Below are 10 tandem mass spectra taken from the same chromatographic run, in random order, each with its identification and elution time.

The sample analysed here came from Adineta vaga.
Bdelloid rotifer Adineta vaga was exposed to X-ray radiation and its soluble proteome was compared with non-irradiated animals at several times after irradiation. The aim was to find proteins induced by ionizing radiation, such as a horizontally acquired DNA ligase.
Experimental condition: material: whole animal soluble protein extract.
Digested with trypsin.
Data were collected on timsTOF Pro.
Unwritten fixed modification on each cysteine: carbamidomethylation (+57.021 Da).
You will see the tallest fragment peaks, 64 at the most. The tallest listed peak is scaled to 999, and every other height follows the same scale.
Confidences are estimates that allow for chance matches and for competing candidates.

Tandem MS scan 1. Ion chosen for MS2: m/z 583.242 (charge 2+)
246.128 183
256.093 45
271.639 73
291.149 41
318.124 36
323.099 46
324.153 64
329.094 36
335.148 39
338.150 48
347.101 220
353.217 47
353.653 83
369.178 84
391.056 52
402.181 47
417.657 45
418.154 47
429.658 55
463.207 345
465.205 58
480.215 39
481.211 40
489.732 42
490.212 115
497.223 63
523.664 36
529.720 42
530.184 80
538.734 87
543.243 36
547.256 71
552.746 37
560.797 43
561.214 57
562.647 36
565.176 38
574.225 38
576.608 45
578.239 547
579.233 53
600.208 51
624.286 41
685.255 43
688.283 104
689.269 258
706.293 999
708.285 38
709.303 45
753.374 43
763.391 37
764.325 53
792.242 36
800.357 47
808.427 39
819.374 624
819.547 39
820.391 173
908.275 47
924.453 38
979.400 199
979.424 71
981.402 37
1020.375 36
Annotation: [(335.15, "y2 +CR"), (463.21, "y3 +Q"), (578.24, "y4 +D"), (706.29, "y5 +Q"), (353.65, "y5²⁺"), (819.37, "y6 +I"), (979.40, "y7 +C"), (490.21, "y7²⁺"), (347.10, "b3 +GEC"), (318.12, "y2-NH3"), (561.21, "y4-NH3"), (688.28, "y5-H2O"), (689.27, "y5-NH3"), (481.21, "y7-H2O²⁺"), (329.09, "b3-H2O"), (685.26, "b6-H2O"), (574.23, "precursor-H2O²⁺"), (402.18, "internal CIQ")]
Putative peptide: GECIQDQCR
Conf.: 99%
tR = 7.9 min

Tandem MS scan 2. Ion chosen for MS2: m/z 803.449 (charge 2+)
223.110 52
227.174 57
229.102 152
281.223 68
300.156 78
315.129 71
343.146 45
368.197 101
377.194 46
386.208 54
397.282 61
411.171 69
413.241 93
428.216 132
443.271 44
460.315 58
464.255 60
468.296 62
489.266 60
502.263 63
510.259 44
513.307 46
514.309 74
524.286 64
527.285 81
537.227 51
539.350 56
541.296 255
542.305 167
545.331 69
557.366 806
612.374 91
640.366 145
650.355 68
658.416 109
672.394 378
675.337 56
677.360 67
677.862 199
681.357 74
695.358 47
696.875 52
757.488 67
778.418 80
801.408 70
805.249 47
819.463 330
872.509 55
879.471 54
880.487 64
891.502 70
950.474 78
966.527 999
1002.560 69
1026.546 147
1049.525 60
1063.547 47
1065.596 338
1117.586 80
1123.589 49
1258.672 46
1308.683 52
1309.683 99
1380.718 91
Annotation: [(460.32, "y4"), (557.37, "y5 +P"), (672.39, "y6 +D"), (819.46, "y7 +F"), (966.53, "y8 +F"), (1065.60, "y9 +V"), (1308.68, "y11 +DQ"), (227.17, "b2 +LL"), (413.24, "b4 +AD"), (541.30, "b5 +Q"), (640.37, "b6 +V"), (1049.53, "b9 +FFD"), (539.35, "y5-H2O"), (681.36, "y12-H2O²⁺"), (612.37, "a6"), (300.16, "internal LAD"), (315.13, "internal ADQ"), (428.22, "internal LADQ")]
Putative peptide: LLADQVFFDPSLLK
Conf.: 99%
tR = 88.7 min

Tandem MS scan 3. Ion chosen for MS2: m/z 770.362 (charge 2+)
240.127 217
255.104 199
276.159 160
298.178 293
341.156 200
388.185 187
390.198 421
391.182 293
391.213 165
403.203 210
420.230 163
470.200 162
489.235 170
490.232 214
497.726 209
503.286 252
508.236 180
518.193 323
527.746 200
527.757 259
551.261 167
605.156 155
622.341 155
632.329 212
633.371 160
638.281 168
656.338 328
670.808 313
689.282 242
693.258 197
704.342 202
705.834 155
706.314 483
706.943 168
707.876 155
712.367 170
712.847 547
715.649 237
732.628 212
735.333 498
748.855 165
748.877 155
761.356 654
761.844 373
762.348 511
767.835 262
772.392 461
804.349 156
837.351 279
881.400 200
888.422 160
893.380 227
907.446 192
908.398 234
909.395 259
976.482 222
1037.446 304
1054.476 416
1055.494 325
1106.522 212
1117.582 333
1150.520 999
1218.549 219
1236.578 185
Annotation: [(276.16, "y2 +EK"), (390.20, "y3 +N"), (503.29, "y4 +L"), (632.33, "y5 +E"), (976.48, "y9"), (712.85, "y12²⁺ +RYE"), (706.31, "b6"), (837.35, "b7 +M"), (908.40, "b8 +A"), (1037.45, "b9 +E"), (1150.52, "b10 +L"), (888.42, "y8-NH3"), (704.34, "y12-NH3²⁺"), (255.10, "b2-NH3"), (689.28, "b6-NH3"), (761.36, "precursor-H2O²⁺"), (761.84, "precursor-NH3²⁺"), (762.35, "precursor-NH3²⁺ iso1"), (909.40, "b8 iso1")]
Putative peptide: DRYEAAMAELNEK
Conf.: 99%
tR = 37.5 min

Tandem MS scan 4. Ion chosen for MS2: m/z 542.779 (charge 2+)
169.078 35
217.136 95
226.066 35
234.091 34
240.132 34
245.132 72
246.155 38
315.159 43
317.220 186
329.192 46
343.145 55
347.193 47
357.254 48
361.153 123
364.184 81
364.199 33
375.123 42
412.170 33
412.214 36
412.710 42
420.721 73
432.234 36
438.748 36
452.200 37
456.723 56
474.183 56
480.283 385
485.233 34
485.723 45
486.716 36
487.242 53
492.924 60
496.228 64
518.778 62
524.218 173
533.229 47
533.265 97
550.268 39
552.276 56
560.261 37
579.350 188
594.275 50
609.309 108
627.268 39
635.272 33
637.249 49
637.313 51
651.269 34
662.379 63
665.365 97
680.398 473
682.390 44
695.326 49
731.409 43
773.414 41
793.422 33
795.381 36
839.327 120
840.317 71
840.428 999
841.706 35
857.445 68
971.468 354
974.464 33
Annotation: [(317.22, "y3 +LGK"), (480.28, "y4 +Y"), (579.35, "y5 +V"), (680.40, "y6 +T"), (840.43, "y7 +C"), (420.72, "y7²⁺"), (971.47, "y8 +M"), (245.13, "b2 +LM"), (217.14, "a2"), (343.15, "internal CTV-H2O"), (361.15, "internal CTV"), (524.22, "internal CTVY")]
Putative peptide: LMCTVYLGK
Conf.: 99%
tR = 40.3 min

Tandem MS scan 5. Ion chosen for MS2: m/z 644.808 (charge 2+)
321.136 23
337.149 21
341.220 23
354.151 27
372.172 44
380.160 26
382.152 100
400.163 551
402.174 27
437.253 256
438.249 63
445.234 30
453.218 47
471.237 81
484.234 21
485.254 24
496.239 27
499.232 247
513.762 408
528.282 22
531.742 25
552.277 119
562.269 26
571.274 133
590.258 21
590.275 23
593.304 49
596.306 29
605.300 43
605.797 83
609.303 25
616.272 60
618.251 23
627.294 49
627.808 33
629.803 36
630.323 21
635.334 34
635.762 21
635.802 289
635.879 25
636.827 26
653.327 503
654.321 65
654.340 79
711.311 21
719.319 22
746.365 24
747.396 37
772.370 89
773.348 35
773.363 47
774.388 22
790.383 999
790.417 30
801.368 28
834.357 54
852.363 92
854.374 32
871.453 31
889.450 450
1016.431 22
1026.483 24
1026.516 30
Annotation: [(437.25, "y3 +YVR"), (552.28, "y4 +D"), (653.33, "y5 +T"), (790.38, "y6 +H"), (889.45, "y7 +V"), (445.23, "y7²⁺"), (1026.52, "y8 +H"), (513.76, "y8²⁺"), (571.27, "y9²⁺ +D"), (400.16, "b3 +FDH"), (499.23, "b4 +V"), (852.36, "b7 +HTD"), (772.37, "y6-H2O"), (773.36, "y6-NH3"), (871.45, "y7-H2O"), (562.27, "y9-H2O²⁺"), (382.15, "b3-H2O"), (719.32, "b6-H2O"), (834.36, "b7-H2O"), (372.17, "a3"), (471.24, "a4"), (635.80, "precursor-H2O²⁺")]
Putative peptide: FDHVHTDYVR
Conf.: 99%
tR = 17.6 min

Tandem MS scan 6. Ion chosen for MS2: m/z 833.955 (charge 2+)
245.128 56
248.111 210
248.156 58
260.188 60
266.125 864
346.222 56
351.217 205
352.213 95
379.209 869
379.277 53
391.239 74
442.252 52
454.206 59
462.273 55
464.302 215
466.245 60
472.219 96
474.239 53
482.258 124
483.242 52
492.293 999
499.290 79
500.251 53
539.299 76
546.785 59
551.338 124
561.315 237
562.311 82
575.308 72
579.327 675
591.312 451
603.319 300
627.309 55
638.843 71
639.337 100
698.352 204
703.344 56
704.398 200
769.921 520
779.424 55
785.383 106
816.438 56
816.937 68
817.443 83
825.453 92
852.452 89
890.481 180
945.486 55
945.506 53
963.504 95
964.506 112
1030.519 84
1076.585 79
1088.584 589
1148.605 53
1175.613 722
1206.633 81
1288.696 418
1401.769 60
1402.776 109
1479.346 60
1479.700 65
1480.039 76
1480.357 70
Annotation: [(391.24, "y3 +MIK"), (462.27, "y4 +A"), (591.31, "y5 +E"), (704.40, "y6 +I"), (890.48, "y7 +W"), (1088.58, "y9 +PT"), (1175.61, "y10 +S"), (1288.70, "y11 +L"), (1401.77, "y12 +I"), (769.92, "y13²⁺ +H"), (266.13, "b3 +GAH"), (379.21, "b4 +I"), (492.29, "b5 +L"), (579.33, "b6 +S"), (963.50, "b9 +PTW"), (482.26, "b9²⁺"), (1076.59, "b10 +I"), (603.32, "b11²⁺ +E"), (638.84, "b12²⁺ +A"), (248.11, "b3-H2O"), (561.32, "b6-H2O"), (945.49, "b9-H2O"), (351.22, "a4"), (825.45, "precursor-NH3²⁺"), (472.22, "internal SPTW"), (500.25, "internal WIEA"), (627.31, "internal PTWIE"), (698.35, "internal PTWIEA"), (964.51, "b9 iso1")]
Putative peptide: GAHILSPTWIEAMIK
Conf.: 99%
tR = 78.0 min

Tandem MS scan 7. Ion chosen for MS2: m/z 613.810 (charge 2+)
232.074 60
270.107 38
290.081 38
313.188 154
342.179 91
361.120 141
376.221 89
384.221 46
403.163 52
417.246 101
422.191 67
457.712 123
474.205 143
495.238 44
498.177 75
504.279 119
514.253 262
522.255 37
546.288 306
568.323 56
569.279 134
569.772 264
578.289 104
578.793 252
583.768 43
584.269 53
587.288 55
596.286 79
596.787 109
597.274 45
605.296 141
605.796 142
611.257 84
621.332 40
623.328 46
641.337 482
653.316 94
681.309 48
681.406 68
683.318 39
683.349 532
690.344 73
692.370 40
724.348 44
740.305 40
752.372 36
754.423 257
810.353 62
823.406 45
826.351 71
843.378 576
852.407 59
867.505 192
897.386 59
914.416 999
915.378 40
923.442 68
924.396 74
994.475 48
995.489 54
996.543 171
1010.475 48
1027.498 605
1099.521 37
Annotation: [(417.25, "y3 +IER"), (546.29, "y4 +E"), (683.35, "y5 +H"), (342.18, "y5²⁺"), (843.38, "y6 +C"), (422.19, "y6²⁺"), (914.42, "y7 +A"), (457.71, "y7²⁺"), (1027.50, "y8 +I"), (514.25, "y8²⁺"), (578.29, "y9²⁺ +Q"), (313.19, "b3 +AQI"), (384.22, "b4 +A"), (681.31, "b6 +CH"), (810.35, "b7 +E"), (923.44, "b8 +I"), (826.35, "y6-NH3"), (897.39, "y7-NH3"), (1010.48, "y8-NH3"), (569.28, "y9-H2O²⁺"), (569.77, "y9-NH3²⁺"), (653.32, "a6"), (232.07, "internal AC"), (498.18, "internal ACHE")]
Putative peptide: AQIACHEIER
Conf.: 90%
tR = 12.1 min

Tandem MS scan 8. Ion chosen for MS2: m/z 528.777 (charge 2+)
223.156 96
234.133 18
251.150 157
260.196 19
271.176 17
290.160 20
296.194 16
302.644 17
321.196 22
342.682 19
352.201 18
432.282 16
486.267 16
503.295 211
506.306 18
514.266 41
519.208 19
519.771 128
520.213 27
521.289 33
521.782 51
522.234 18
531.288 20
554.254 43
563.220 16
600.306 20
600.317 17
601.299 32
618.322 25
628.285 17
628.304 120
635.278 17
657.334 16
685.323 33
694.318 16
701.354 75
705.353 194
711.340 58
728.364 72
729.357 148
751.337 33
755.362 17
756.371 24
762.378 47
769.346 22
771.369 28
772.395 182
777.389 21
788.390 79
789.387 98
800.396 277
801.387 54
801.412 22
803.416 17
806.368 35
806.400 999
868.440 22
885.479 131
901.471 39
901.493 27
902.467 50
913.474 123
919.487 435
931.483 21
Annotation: [(503.30, "y4"), (618.32, "y5 +D"), (705.35, "y6 +S"), (806.40, "y7 +T"), (919.49, "y8 +L"), (251.15, "b2 +HL"), (352.20, "b3 +T"), (554.25, "b5 +SD"), (769.35, "b7 +SQ"), (271.18, "y2-NH3"), (486.27, "y4-NH3"), (600.31, "y5-H2O"), (601.30, "y5-NH3"), (788.39, "y7-H2O"), (901.47, "y8-H2O"), (902.47, "y8-NH3"), (751.34, "b7-H2O"), (223.16, "a2"), (519.77, "precursor-H2O²⁺")]
Putative peptide: HLTSDSQLR
Conf.: 99%
tR = 6.5 min

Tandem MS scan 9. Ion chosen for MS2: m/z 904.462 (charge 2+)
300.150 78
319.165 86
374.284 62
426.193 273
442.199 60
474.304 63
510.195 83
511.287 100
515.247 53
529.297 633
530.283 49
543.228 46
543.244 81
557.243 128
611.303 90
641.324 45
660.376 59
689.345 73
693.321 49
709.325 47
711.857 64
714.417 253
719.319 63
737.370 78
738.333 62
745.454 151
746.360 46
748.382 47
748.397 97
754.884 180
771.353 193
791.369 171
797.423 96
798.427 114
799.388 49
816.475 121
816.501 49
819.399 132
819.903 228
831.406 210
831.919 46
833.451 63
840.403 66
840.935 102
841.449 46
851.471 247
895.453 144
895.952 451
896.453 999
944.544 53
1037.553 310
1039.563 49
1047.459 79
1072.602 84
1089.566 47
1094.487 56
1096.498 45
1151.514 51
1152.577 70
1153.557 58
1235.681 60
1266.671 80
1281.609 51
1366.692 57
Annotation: [(319.17, "y3 +GDK"), (529.30, "y5 +PL"), (714.42, "y7 +GK"), (851.47, "y8 +H"), (1037.55, "y9 +W"), (1152.58, "y10 +D"), (754.88, "y13²⁺ +NEL"), (819.40, "y14²⁺ +E"), (300.15, "b3 +GIE"), (543.24, "b5 +NE"), (771.35, "b7 +LD"), (1094.49, "b9 +WH"), (1151.51, "b10 +G"), (831.41, "b15²⁺"), (511.29, "y5-H2O"), (833.45, "y8-H2O"), (689.35, "y12-NH3²⁺"), (746.36, "y13-NH3²⁺"), (515.25, "a5"), (895.45, "precursor-H2O²⁺"), (895.95, "precursor-NH3²⁺"), (819.90, "y14²⁺ iso1")]
Putative peptide: GIENELDWHGKPLGDK
Conf.: 90%
tR = 44.6 min

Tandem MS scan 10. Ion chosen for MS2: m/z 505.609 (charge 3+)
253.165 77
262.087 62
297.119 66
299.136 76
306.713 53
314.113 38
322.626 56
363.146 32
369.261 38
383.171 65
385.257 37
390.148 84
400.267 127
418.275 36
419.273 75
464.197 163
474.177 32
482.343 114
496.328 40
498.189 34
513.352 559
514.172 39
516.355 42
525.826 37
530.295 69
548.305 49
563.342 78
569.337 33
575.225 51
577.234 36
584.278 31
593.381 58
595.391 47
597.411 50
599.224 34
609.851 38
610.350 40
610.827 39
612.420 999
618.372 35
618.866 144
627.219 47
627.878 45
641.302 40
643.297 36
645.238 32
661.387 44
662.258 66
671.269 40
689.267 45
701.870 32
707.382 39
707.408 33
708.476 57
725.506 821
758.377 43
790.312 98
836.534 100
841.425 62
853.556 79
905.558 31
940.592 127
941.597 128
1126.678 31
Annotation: [(400.27, "y3 +RPK"), (513.35, "y4 +L"), (612.42, "y5 +V"), (306.71, "y5²⁺"), (725.51, "y6 +L"), (853.56, "y7 +Q"), (940.59, "y8 +S"), (563.34, "y10²⁺ +GQ"), (707.38, "y12²⁺ +CQ"), (262.09, "b2 +TC"), (390.15, "b3 +Q"), (575.23, "b5 +GQ"), (662.26, "b6 +S"), (790.31, "b7 +Q"), (496.33, "y4-NH3"), (595.39, "y5-NH3"), (708.48, "y6-NH3"), (836.53, "y7-NH3"), (525.83, "y9-H2O²⁺"), (618.37, "y11-H2O²⁺"), (645.24, "b6-NH3"), (369.26, "internal VLR"), (474.18, "internal CQGQ"), (482.34, "internal LVLR"), (941.60, "y8 iso1")]
Putative peptide: TCQGQSQLVLRPK
Conf.: 99%
tR = 18.5 min